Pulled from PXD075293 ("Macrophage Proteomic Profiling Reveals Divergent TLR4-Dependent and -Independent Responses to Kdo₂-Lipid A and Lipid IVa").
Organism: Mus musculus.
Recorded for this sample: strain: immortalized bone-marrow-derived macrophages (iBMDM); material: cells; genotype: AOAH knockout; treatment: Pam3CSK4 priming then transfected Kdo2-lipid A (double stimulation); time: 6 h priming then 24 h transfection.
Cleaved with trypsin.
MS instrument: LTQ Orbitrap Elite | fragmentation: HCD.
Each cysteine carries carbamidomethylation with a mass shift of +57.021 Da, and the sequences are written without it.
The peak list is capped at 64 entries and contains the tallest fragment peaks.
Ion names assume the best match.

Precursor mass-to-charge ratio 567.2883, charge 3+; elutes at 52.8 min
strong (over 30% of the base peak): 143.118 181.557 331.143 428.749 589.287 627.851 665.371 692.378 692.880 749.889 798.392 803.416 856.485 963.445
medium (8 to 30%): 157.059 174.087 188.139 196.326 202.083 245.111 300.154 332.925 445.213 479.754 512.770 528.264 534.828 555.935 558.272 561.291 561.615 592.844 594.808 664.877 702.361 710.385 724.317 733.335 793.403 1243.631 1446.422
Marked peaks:
- y8, 856.485
- y8++, 428.749
- y10++, 534.828
- y12++, 627.851
- y13++, 692.378
- y14++, 749.889
- y15++, 793.403
- b2, 202.083
- a2, 174.087
- precursor-H2O+++, 561.291
- precursor-NH3+++, 561.615
- internal ADL, 300.154
- y13++ iso1, 692.880
Putative peptide: NSDEADLVPAKEANVK 90%
Modifications: none; Theoretical neutral mass: 1698.8424 Da; Precursor error: +0.4 ppm; Matched intensity: 37%; Taxon: Mus musculus